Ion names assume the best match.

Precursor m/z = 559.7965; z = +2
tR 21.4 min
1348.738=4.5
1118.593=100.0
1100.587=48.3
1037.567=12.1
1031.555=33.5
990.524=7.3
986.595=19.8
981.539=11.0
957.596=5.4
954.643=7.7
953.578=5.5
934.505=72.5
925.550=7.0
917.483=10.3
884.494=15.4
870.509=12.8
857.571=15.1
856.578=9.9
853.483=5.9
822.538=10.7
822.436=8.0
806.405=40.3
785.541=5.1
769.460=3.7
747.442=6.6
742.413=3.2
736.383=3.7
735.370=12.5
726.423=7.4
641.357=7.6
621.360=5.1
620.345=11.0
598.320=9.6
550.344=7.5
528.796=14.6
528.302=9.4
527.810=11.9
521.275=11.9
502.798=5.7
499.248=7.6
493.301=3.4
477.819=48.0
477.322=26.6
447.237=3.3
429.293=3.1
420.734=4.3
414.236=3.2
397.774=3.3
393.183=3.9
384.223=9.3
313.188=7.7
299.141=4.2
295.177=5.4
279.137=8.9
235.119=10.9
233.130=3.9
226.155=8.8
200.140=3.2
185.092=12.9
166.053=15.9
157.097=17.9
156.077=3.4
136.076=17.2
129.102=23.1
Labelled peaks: 157.10 -> a2 | 166.05 -> y1 | 185.09 -> b2 | 279.14 -> y2 | 295.18 -> b3-H2O | 313.19 -> b3 | 384.22 -> b4 | 393.18 -> y3 | 414.24 -> internal-KADV | 420.73 -> b8²⁺ | 499.25 -> b5 | 521.28 -> y4 | 598.32 -> b6 | 620.35 -> y5 | 726.42 -> b7 | 735.37 -> y6 | 742.41 -> y7-CH4SO | 806.41 -> y7 | 870.51 -> y8-CH4SO | 917.48 -> y8-NH3 | 934.51 -> y8 | 1031.56 -> y9 | 1118.59 -> precursor
Match: SPKADVKNLM(ox)
Conf.: 0.99
Not ruled out: none
Modifications: oxidation on M10
Formula: C47H83N13O16S
Calculated monoisotopic mass: 1117.5801 Da
Mass error: -1.5 ppm
Share of listed intensity explained: 49%
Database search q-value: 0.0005
From protein: LETM1 domain-containing protein 1 (LETMD1, Q6P1Q0)
Residues: 48-57
Protein's organism: Homo sapiens
Precursor neutral mass: 1117.578 Da

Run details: This one is from Homo sapiens. The sample: strain: C1R.B*07:02; material: B-lymphoblastoid cells; genotype: transfected with HLA-B*07:02; treatment: uninfected; extract: HLA class I peptides immunopurified with W6/32 antibody; fraction: pool 3. Enzyme field: none; sample not digested. Data acquired on Q Exactive.